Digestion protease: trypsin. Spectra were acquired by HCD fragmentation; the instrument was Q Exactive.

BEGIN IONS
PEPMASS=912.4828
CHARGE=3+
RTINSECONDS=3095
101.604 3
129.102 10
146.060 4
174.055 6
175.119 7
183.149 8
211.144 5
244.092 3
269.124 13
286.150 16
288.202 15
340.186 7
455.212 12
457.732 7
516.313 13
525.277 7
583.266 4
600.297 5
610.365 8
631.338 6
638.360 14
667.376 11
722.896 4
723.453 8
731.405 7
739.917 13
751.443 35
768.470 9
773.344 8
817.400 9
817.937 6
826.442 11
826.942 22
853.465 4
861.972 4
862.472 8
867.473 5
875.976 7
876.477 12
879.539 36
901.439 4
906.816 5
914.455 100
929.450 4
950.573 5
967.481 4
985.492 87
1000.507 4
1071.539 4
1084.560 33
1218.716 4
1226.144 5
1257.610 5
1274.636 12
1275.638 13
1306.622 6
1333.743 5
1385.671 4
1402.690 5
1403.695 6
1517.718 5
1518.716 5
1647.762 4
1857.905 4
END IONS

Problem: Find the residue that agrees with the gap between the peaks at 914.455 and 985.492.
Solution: The spacing of 71.037 matches alanine (A), whose residue mass is 71.037.

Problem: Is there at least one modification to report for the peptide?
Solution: Affirmative: oxidation to kynurenine on W14.

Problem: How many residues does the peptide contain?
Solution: Residues: 24.

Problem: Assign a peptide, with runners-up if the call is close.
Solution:
* ERPAAIIKPLEDQW(kyn)VAPGEDVELR, 90%

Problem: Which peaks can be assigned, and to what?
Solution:
175.119: y1
183.149: int. PL-CO
211.144: int. PL
244.092: int. DQ
269.124: b2-NH3
286.150: b2
288.202: y2
340.186: int. PLE
455.212: int. PLED
457.732: y8^2
516.313: y4
525.277: b5
610.365: a6
631.338: y5
638.360: b6
667.376: b12^2
722.896: b13-NH3^2
723.453: a7
731.405: b13^2
751.443: b7
773.344: int. PLEDQW(kyn)
817.400: y7
826.442: b14^2
875.976: b15^2
876.477: b15^2 M+1
879.539: b8
914.455: y8
967.481: y9-H2O
985.492: y9
1084.560: y10
1218.716: b11
1257.610: y11-NH3
1274.636: y11
1275.638: y11 M+1
1333.743: b12
1385.671: y12-NH3
1402.690: y12
1403.695: y12 M+1
1517.718: y13
1518.716: y13 M+1

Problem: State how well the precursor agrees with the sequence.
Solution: The calculated m/z equals 912.4836; accordingly, the error equals -0.9 ppm.

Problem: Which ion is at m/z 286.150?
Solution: mz=286.150; ion=b2; description=the first 2 residues (ER), charge 1+